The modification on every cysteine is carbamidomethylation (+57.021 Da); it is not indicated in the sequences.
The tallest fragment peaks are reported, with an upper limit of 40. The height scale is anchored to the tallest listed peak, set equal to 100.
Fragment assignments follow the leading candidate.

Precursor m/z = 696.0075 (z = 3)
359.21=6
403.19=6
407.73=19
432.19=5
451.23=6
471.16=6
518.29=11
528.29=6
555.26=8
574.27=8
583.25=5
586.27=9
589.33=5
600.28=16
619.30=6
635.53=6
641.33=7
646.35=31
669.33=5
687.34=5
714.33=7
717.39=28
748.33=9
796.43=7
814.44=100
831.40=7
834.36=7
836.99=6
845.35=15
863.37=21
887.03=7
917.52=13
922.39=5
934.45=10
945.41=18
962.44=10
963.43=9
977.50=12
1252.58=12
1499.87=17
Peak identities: 518.29 y5 | 589.33 y6 | 646.35 y7 | 717.39 y8 | 814.44 y9 | 407.73 y9++ | 977.50 y10 | 863.37 b8 | 962.44 b9 | 796.43 y9-H2O | 600.28 b6-H2O | 945.41 b9-NH3 | 934.45 a9
Ranking: {"QSAMSIMNVFYPAGASGLNK": "very likely"}
PTMs: none; Molecular formula: C91H144N24O28S2; Error: -0.8 ppm; Matched intensity: 58%; Bonds covered: 8 of 19; Observed mass: 2085.001 Da; Order not fixed by the main ion series: Q1-N8, S16-K20

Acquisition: Digestion of the proteins employed trypsin. Analysis was carried out on timsTOF Pro.